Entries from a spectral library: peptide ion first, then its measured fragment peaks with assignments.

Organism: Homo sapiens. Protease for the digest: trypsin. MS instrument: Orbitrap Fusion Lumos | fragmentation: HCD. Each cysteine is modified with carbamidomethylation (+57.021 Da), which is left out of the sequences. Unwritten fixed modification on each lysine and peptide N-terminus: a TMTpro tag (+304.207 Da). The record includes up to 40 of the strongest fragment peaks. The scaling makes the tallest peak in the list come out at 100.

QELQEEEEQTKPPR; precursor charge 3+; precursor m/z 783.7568
175.12(10) "y(1)"
178.40(15)
178.41(38)
230.17(15)
305.21(12) "whole tag"
352.20(19) "y(3)-NH3"
369.22(63) "y(3)"
388.29(10)
433.27(17) "b(1)"
515.82(11) "y(6)²⁺"
562.32(37) "b(2)"
580.34(10) "y(7)²⁺"
675.40(18) "b(3)"
709.89(8)
725.92(26)
734.92(19)
743.93(14)
778.09(17) "precursor-NH3³⁺"
803.46(16) "b(4)"
894.98(8)
902.57(11) "y(5)"
906.53(11)
932.50(13) "b(5)"
959.00(9) "y(13)²⁺"
959.50(13) "y(13)²⁺ isotope"
991.02(15) "b(11)²⁺"
1030.63(10) "y(6)"
1061.54(15) "b(6)"
1086.06(11)
1086.55(18)
1088.56(17)
1094.56(46)
1095.06(100)
1159.67(12) "y(7)"
1190.59(10) "b(7)"
1288.72(11) "y(8)"
1319.63(10) "b(8)"
1417.76(9) "y(9)"
1546.80(12) "y(10)"
1675.86(9)
Est. probability: 0.99

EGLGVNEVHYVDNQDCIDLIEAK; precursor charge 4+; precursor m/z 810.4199
178.41(100)
201.12(5)
230.17(5)
243.13(6) "int(IE)"
246.13(5)
276.06(6) "int(DC)"
305.21(5) "whole tag"
389.15(14) "int(DCI)"
451.32(55) "y(1)"
504.18(5) "int(DCID)"
522.36(62) "y(2)"
604.36(8) "b(3)"
620.34(22) "b(9)²⁺"
633.39(12) "y(3)-H2O"
651.40(90) "y(3)"
658.99(5)
661.38(18) "b(4)"
701.87(24) "b(10)²⁺"
751.40(30) "b(11)²⁺"
760.45(13) "b(5)"
764.48(28) "y(4)"
804.79(8)
865.94(19) "b(13)²⁺"
874.95(7)
877.57(5) "y(5)"
929.97(21) "b(14)²⁺"
978.97(12) "b(15)-NH3²⁺"
987.48(42) "b(15)²⁺"
992.59(9) "y(6)"
1003.54(12) "b(7)"
1013.48(6)
1021.99(22)
1053.50(6)
1067.49(17) "b(16)²⁺"
1102.61(20) "b(8)"
1173.04(6) "b(18)-NH3²⁺"
1181.55(32) "b(18)²⁺"
1182.05(58) "b(18)²⁺ isotope"
1238.59(7)
1239.66(9) "b(9)"
Est. probability: 0.99

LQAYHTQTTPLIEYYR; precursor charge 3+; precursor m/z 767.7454
110.07(58) "Imm-H"
136.08(25) "Imm-Y"
175.12(13) "y(1)"
178.40(8)
178.41(79)
230.11(8) "int(TQ)"
418.30(16) "b(1)"
445.26(18)
459.26(31) "b(5)²⁺"
486.78(11)
487.77(8)
500.78(23) "b(6)-H2O²⁺"
501.25(18) "y(3)"
509.79(29) "b(6)²⁺"
518.30(8)
546.36(23) "b(2)"
564.81(14) "b(7)-H2O²⁺"
573.82(15) "b(7)²⁺"
615.33(16) "b(8)-H2O²⁺"
617.39(58) "b(3)"
624.34(10) "b(8)²⁺"
630.29(13) "y(4)"
643.84(8)
656.85(13)
665.86(11) "b(9)-H2O²⁺"
743.37(13) "y(5)"
752.38(14) "y(12)-H2O²⁺"
752.46(21) "a(4)"
761.74(33) "precursor-H2O³⁺"
780.46(86) "b(4)"
917.52(10) "b(5)"
953.51(100) "y(7)"
1010.53(10)
1054.55(34) "y(8)"
1155.60(58) "y(9)"
1266.64(12) "y(10)-NH3"
1283.66(54) "y(10)"
1340.68(9)
1384.71(73) "y(11)"
1521.77(14) "y(12)"
Est. probability: 0.99